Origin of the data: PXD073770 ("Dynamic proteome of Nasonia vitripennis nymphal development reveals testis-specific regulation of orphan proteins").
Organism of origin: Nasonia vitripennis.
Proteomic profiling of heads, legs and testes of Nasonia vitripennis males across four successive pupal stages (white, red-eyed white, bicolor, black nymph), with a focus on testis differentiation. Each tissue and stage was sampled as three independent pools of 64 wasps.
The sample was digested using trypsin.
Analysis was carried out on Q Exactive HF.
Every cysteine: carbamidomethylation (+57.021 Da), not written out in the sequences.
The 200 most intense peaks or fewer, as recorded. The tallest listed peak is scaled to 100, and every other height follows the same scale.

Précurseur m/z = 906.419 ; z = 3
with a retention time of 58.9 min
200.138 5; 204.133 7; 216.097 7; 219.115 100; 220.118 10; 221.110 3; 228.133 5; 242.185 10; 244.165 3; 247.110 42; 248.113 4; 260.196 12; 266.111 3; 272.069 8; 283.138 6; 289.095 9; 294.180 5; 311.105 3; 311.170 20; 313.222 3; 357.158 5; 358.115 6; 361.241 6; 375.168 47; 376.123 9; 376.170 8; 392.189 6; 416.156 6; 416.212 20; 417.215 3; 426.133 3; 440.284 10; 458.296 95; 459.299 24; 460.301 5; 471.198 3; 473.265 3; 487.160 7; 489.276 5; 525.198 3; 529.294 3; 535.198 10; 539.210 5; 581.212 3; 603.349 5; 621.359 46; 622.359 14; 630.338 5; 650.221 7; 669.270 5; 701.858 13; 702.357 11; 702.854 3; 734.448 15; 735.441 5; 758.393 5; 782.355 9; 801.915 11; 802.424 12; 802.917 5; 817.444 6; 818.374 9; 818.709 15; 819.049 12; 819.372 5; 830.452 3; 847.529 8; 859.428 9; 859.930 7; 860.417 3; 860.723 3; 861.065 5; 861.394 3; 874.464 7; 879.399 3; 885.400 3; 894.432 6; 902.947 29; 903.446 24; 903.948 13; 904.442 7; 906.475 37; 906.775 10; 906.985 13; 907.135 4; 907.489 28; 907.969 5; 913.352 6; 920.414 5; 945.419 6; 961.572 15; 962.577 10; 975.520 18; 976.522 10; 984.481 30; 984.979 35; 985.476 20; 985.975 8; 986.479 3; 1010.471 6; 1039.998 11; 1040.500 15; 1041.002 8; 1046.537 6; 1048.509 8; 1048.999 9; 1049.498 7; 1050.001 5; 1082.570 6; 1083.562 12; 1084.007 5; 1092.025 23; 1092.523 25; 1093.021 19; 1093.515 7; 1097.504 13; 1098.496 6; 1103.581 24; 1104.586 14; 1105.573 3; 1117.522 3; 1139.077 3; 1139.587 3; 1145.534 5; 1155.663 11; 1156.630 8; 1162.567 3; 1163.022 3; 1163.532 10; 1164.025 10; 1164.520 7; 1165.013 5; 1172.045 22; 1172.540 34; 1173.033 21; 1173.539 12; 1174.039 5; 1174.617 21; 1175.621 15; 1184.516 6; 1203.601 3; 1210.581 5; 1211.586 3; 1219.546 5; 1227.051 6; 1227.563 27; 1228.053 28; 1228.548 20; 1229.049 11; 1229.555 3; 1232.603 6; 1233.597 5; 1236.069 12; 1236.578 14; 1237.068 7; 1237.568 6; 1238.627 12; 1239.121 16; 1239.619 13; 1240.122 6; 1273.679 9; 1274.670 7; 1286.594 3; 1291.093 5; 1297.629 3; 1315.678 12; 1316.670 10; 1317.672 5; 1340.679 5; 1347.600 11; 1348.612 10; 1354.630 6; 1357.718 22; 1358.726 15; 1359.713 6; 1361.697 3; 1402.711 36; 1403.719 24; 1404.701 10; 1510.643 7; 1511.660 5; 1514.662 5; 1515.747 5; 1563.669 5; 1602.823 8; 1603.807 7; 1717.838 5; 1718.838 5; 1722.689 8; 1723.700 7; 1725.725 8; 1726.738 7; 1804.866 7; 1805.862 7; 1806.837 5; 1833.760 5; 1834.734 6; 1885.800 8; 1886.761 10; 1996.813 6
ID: M[Oxidation]VQCSQYSDSISCGHNIIYPTLK (99%)
PTMs: oxidation on M1 | Calculated mass: 2716.2295 Da | Matched intensity: 57% | Bond coverage: 19 of 22 | Protein: Uncharacterized protein (A0A7M7Q3P4) | Organism: Nasonia vitripennis | Residues whose order the peaks leave open: M1-V2, G14-H15, L22-K23
Annotation:
200.138	internal-VQ-CO
216.097	internal-SQ
219.115	a2
220.118	a2+i
228.133	internal-VQ
242.185	y2-H2O
247.110	b2
248.113	b2+i
260.196	y2
289.095	internal-QC
311.170	b3-CH4SO
357.158	b3-H2O
361.241	y3
375.168	b3
376.170	b3+i
440.284	y4-H2O
458.296	y4
459.299	y4+i
460.301	y4+2i
471.198	b4-CH4SO
535.198	b4
603.349	y5-H2O
621.359	y5
622.359	y5+i
701.858	y12^2
702.357	y12^2+i
702.854	y12^2+2i
734.448	y6
758.393	y13^2
801.915	y14^2
802.424	y14^2+i
847.529	y7
859.428	y15^2
859.930	y15^2+i
894.432	y16-NH3^2
902.947	y16^2
903.446	y16^2+i
903.948	y16^2+2i
904.442	y16^2+3i
913.352	b7
961.572	y8
962.577	y8+i
984.481	y17^2
984.979	y17^2+i
985.476	y17^2+2i
985.975	y17^2+3i
1039.998	y18-NH3^2
1040.500	y18-NH3^2+i
1041.002	y18-NH3^2+2i
1048.509	y18^2
1092.025	y19^2
1092.523	y19^2+i
1093.021	y19^2+2i
1093.515	y19^2+3i
1155.663	y10
1163.022	y20-H2O^2
1163.532	y20-NH3^2
1164.025	y20-NH3^2+i
1164.520	y20-NH3^2+2i
1165.013	y20-NH3^2+3i
1172.045	y20^2
1172.540	y20^2+i
1173.033	y20^2+2i
1173.539	y20^2+3i
1227.051	y21-H2O^2
1227.563	y21-NH3^2
1236.069	y21^2
1236.578	y21^2+i
1315.678	y11
1316.670	y11+i
1317.672	y11+2i
1402.711	y12
1403.719	y12+i
1602.823	y14
1717.838	y15
1718.838	y15+i
1804.866	y16
1805.862	y16+i